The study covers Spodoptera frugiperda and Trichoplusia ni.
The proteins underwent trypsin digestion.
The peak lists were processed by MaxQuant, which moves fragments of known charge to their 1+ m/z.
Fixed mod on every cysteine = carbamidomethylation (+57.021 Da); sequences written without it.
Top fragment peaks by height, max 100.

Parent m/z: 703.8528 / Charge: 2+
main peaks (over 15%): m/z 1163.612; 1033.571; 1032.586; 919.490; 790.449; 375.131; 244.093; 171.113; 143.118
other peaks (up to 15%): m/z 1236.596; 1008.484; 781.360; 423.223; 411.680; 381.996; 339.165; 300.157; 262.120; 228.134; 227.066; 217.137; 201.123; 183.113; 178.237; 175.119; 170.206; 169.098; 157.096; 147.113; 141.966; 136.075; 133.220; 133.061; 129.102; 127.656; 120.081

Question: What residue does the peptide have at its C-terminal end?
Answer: That is arginine (R).

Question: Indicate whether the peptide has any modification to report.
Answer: No modification to report.

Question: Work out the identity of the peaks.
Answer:
ion	m/z
y1 +R	175.119
y6	790.449
y7 +E	919.490
y8 +L	1032.586
y9 +M	1163.612
b2 +DQ	244.093
b3 +M	375.131
b2-NH3	227.066
immonium Y	136.075

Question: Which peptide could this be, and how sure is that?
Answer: DQMLEPYLLER (prob. 0.99)